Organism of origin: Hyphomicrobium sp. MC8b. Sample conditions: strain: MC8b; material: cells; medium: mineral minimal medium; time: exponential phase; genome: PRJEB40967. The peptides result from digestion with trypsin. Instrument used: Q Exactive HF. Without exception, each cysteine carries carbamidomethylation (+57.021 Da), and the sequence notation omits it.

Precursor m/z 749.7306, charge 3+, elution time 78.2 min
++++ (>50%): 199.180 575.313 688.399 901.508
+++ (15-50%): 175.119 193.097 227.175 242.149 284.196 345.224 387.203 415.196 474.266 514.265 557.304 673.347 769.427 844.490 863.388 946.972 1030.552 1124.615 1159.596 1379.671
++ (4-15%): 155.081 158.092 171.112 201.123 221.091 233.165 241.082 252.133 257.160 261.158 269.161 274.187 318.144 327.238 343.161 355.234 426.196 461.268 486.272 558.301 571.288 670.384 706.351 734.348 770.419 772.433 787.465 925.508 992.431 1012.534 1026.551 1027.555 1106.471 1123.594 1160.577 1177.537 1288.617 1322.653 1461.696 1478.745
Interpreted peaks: no ion series assigned
Putative peptide: not identified
Neutral mass: 2246.170 Da